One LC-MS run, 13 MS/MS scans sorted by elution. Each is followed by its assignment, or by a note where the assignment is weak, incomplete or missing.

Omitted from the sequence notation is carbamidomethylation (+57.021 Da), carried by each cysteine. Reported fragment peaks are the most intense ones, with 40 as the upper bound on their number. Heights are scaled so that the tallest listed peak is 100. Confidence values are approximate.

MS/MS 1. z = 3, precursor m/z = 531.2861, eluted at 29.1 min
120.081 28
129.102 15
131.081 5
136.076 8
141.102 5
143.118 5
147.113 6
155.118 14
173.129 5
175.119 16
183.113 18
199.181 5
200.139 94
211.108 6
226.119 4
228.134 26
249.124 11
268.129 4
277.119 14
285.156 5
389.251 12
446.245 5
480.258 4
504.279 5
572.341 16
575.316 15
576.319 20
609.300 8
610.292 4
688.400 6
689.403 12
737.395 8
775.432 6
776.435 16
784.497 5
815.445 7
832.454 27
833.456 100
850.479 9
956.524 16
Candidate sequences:
- GTIQNDILKEYAAR (prob. 0.90)
Observed mass: 1590.836 Da
Order taken from the database: G1-I7, Y11-A13
Peak labels:
ion	m/z
y1	175.119
y4	480.258
y5	609.300
y6	737.395
y7	850.479
y7-NH3	833.456
a2	131.081
imm Y	136.076

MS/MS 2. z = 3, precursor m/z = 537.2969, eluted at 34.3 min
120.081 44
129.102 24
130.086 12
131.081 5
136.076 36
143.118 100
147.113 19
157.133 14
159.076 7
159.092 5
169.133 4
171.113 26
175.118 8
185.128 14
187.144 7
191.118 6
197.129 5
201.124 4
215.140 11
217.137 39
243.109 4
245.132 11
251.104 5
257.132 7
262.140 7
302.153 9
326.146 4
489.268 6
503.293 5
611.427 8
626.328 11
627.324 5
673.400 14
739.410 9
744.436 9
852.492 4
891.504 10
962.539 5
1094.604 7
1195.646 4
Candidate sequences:
- GIMLTGGGALLHNLDK (prob. 0.99)
Observed mass: 1608.869 Da
Order taken from the database: G1-I2, G6-A9, N13-L14
Peak labels:
ion	m/z
y1	147.113
y2	262.140
y4	489.268
y5	626.328
y6	739.410
y7	852.492
y11	1094.604
y12	1195.646
b2	171.113
b3	302.153
y1-H2O	129.102
y1-NH3	130.086
y9-H2O	962.539
a2	143.118
internal-TG-CO	131.081
internal-AL-CO	157.133
internal-TG	159.076
internal-AL	185.128
internal-LT-CO	187.144
internal-LT-H2O	197.129
internal-LT	215.140
internal-IM-CO	217.137
internal-GGGA	243.109
internal-IM	245.132

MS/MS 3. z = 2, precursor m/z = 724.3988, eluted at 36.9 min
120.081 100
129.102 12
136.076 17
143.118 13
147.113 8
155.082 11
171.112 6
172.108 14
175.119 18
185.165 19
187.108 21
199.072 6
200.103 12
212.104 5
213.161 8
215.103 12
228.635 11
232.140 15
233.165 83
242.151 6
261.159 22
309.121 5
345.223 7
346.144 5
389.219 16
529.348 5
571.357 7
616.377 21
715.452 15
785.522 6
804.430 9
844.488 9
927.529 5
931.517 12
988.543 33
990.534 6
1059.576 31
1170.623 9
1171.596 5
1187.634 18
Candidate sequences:
- FIQAGSEVSALLGR (prob. 0.99)
Observed mass: 1446.783 Da
Order taken from the database: F1-I2, A10-L11
Peak labels:
ion	m/z
y1	175.119
y2	232.140
y3	345.223
y5	529.348
y6	616.377
y7	715.452
y8	844.488
y9	931.517
y10	988.543
y11	1059.576
y12	1187.634
b2	261.159
b3	389.219
y12-NH3	1170.623
a2	233.165
internal-LG-CO	143.118
internal-LG	171.112
internal-QA-CO	172.108
internal-VS	187.108
internal-QA	200.103
internal-IQ	242.151
imm F	120.081

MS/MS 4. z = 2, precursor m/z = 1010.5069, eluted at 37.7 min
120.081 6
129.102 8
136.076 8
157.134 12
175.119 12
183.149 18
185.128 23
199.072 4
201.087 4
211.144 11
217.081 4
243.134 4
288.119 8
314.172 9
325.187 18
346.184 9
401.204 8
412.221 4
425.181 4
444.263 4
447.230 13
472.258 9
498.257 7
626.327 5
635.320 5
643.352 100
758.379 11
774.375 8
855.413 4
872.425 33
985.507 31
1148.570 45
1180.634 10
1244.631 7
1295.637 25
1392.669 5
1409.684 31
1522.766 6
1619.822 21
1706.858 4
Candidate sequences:
- GFLEVETPM(+15.99)LIGSTPEGAR (prob. 0.60)
Observed mass: 2018.999 Da
Peak labels:
ion	m/z
y1	175.119
y8	774.375
y12	1244.631
b4	447.230
y12-CH4SO	1180.634
b7-H2O	758.379
b8-H2O	855.413
imm F	120.081

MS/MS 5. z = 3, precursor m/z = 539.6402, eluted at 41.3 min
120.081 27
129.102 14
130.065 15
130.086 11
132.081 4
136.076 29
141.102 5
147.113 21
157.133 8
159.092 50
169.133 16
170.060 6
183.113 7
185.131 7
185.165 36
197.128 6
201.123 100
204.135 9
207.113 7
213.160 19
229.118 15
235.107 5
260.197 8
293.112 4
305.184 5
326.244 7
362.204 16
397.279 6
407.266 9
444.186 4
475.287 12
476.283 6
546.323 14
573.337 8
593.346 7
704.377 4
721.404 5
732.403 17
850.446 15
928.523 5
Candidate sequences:
- VILAYEPVWAIGTGK (prob. 0.99)
Observed mass: 1615.899 Da
Order taken from the database: V1-I2, Y5-E6, P7-V8
Peak labels:
ion	m/z
y1	147.113
y2	204.135
y3	305.184
y4	362.204
y5	475.287
y6	546.323
y7	732.403
y9	928.523
b2	213.160
b3	326.244
b4	397.279
y1-H2O	129.102
y1-NH3	130.086
a2	185.165
internal-PV-CO	169.133
internal-PV	197.128
internal-AY-CO	207.113
internal-AY	235.107
internal-YE	293.112
imm Y	136.076
imm W	159.092

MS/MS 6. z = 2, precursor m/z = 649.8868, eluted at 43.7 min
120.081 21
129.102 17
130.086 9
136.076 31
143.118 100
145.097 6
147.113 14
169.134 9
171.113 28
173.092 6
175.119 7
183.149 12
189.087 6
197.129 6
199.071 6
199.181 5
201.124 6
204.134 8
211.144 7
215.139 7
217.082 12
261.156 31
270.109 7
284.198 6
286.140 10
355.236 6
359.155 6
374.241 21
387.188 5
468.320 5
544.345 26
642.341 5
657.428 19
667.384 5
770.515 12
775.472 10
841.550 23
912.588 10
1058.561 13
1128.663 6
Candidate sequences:
- GIDTAALLGIIGGK (prob. 0.99)
Observed mass: 1297.759 Da
Order taken from the database: G1-I2, G9-I10
Peak labels:
ion	m/z
y1	147.113
y2	204.134
y3	261.156
y4	374.241
y6	544.345
y7	657.428
y8	770.515
y9	841.550
y10	912.588
y12	1128.663
b2	171.113
b3	286.140
b4	387.188
b7	642.341
y1-H2O	129.102
y1-NH3	130.086
a2	143.118
internal-TA-CO	145.097
internal-TA	173.092
internal-DT-CO	189.087
internal-DT-H2O	199.071
internal-DT	217.082
internal-LLG	284.198
internal-ALLG	355.236
internal-DTAA	359.155

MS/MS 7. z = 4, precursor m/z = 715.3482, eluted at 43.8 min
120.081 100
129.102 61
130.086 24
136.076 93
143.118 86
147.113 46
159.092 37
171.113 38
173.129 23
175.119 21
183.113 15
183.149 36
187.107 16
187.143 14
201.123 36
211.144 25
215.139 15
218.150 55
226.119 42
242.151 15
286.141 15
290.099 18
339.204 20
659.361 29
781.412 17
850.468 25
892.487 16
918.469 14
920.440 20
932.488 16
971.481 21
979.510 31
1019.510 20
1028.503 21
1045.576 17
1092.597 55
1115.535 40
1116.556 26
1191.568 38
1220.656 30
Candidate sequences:
- GILGYTEDAVVSSDFLGDTHTSIFDAK (prob. 0.90)
Observed mass: 2857.364 Da
Order taken from the database: G1-I2, L3-A9, V11-L16, G17-T19, T21-D25
Peak labels:
ion	m/z
y1	147.113
y2	218.150
y7	781.412
y8	918.469
y11	1191.568
b2	171.113
b9	920.440
b10	1019.510
y1-H2O	129.102
y1-NH3	130.086
y2-NH3	201.123
a2	143.118
internal-VS	187.107
internal-DAV	286.141
internal-SSD	290.099
imm F	120.081
imm Y	136.076

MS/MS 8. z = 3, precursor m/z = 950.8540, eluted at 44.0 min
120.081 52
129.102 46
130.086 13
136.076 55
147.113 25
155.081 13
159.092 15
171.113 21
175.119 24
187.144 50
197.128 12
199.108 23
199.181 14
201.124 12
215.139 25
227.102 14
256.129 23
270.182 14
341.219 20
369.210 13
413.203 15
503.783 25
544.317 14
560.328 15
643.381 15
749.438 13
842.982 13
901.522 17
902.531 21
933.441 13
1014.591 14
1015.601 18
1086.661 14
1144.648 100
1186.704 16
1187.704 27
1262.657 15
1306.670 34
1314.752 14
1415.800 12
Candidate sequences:
- LLFRPGGHGALIENLNDLDADVIFIK (prob. 0.60)
Observed mass: 2849.540 Da
Peak labels:
ion	m/z
y1	147.113
y11	1262.657
b10^2+	503.783
b11^2+	560.328
y1-H2O	129.102
y1-NH3	130.086
y9-H2O	1015.601
b16-H2O^2+	842.982
a2	199.181
imm F	120.081

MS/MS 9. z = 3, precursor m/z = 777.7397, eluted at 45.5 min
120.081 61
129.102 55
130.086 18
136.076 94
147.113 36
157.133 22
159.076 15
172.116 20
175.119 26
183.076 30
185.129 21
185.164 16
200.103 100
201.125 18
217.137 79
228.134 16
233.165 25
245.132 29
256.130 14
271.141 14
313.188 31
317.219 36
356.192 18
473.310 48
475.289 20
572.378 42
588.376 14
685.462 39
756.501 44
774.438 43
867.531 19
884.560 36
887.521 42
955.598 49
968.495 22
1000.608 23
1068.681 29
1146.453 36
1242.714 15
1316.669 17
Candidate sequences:
- TGDDAGDGTTTATVLAQAIVGVGLK (prob. 0.90)
Observed mass: 2330.197 Da
Order taken from the database: T1-G2, D3-V14, G21-V22, G23-L24
Peak labels:
ion	m/z
y1	147.113
y3	317.219
y5	473.310
y6	572.378
y7	685.462
y8	756.501
y9	884.560
y10	955.598
y11	1068.681
b2	159.076
y1-H2O	129.102
y1-NH3	130.086
y9-NH3	867.531
b13-H2O	1146.453
internal-AQA	271.141
internal-LAQ	313.188

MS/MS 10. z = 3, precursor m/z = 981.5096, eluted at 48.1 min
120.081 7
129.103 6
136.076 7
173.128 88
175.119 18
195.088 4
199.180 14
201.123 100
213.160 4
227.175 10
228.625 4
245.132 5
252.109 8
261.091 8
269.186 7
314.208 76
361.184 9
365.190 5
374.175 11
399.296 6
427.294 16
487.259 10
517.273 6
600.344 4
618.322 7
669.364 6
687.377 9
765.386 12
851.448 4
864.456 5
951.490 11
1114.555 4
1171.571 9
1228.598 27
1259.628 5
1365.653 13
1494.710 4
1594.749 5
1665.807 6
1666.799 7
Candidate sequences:
- TVLIMELIHNIATQHGGYSVFTGVGER (prob. 0.99)
Observed mass: 2941.507 Da
Order taken from the database: T1-V2, M5-E6, L7-I11, T13-Q14, G23-V24, G25-E26
Peak labels:
ion	m/z
y1	175.119
y3	361.184
y5	517.273
y6	618.322
y7	765.386
y8	864.456
y9	951.490
y10	1114.555
y11	1171.571
y12	1228.598
y13	1365.653
y15	1594.749
y16	1665.807
b2	201.123
b3	314.208
b4	427.294
b6	687.377
b6-H2O	669.364
a2	173.128
a4	399.296
internal-HG	195.088
internal-LI-CO	199.180
internal-VL	213.160
internal-LI	227.175
internal-IM	245.132
internal-HN	252.109
internal-ME	261.091
internal-IME	374.175
internal-LIME	487.259
imm F	120.081
imm Y	136.076
y16 iso1	1666.799

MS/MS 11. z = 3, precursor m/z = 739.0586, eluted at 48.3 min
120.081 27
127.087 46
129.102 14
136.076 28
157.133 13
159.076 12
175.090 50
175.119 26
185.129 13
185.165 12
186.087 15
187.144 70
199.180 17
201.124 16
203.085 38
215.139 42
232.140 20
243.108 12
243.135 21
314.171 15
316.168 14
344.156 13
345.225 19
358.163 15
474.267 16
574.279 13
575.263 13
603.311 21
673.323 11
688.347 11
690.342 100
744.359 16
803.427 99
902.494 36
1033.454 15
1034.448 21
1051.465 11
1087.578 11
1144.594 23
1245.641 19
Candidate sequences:
- AMLEDIAILTGGQVISEELGR (prob. 0.99)
Observed mass: 2214.154 Da
Order taken from the database: A1-M2, E4-I6, G12-Q13
Peak labels:
ion	m/z
y1	175.119
y2	232.140
y3	345.225
y4	474.267
y5	603.311
y6	690.342
y7	803.427
y8	902.494
y10	1087.578
y11	1144.594
y12	1245.641
b2	203.085
b3	316.168
b6	673.323
b7	744.359
a2	175.090
internal-IA-CO	157.133
internal-TG	159.076
internal-IA	185.129
internal-GQ	186.087
internal-LT-CO	187.144
internal-IS	201.124
internal-LT	215.139
internal-GGQ	243.108
internal-LE	243.135
internal-TGGQ	344.156
internal-LED	358.163

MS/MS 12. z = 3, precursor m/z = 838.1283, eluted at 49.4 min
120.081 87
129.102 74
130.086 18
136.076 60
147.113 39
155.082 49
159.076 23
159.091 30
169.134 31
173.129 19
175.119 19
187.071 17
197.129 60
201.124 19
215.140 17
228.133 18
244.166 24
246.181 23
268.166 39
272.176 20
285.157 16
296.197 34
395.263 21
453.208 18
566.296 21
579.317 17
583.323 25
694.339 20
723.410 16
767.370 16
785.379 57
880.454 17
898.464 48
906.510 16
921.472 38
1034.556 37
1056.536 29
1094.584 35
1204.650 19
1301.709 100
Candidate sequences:
- QGVQGISDLITVPGIINLDFADVK (prob. 0.99)
Observed mass: 2511.363 Da
Order taken from the database: Q1-V3, Q4-I6, S7-D8, I10-V12, G14-I15, N17-L18, F20-D22
Peak labels:
ion	m/z
y1	147.113
y2	246.181
y5	579.317
y6	694.339
y8	921.472
y9	1034.556
y11	1204.650
y12	1301.709
b3	285.157
b6	583.323
b8	785.379
b9	898.464
y1-H2O	129.102
y1-NH3	130.086
b5-NH3	453.208
b6-NH3	566.296
b8-H2O	767.370
b9-H2O	880.454
b11-H2O	1094.584
internal-PG	155.082
internal-AD-CO	159.076
internal-VP-CO	169.134
internal-IS-CO	173.129
internal-AD	187.071
internal-VP	197.129
internal-IS	201.124
internal-IT	215.140
internal-VQ	228.133
internal-PGI	268.166
imm F	120.081

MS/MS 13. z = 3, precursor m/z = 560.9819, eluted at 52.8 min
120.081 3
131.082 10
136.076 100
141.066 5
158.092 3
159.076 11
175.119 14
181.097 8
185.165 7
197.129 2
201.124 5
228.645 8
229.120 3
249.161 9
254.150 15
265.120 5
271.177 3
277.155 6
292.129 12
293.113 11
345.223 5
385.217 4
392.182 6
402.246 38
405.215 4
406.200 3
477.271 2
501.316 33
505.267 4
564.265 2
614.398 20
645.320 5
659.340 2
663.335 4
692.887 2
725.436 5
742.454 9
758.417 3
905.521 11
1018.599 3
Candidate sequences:
- GTLYEVIYQLVGGLR (prob. 0.99)
Observed mass: 1679.924 Da
Order taken from the database: G1-T2, L3-E5, G13-L14
Peak labels:
ion	m/z
y1	175.119
y3	345.223
y4	402.246
y5	501.316
y6	614.398
y7	742.454
y8	905.521
y9	1018.599
b2	159.076
b5	564.265
b6	663.335
y1-NH3	158.092
y2-NH3	271.177
y4-NH3	385.217
y7-NH3	725.436
b2-H2O	141.066
b3-H2O	254.150
b6-H2O	645.320
b7-H2O	758.417
a2	131.082
internal-EV-CO	201.124
internal-EV	229.120
internal-LY-CO	249.161
internal-YE-CO	265.120
internal-LY	277.155
internal-YQ	292.129
internal-YE	293.113
internal-YEV	392.182
internal-IYQ	405.215
internal-LYEV	505.267
imm Y	136.076

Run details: Proteins were cut into peptides with trypsin. MS instrument: Q Exactive HF | fragmentation: HCD.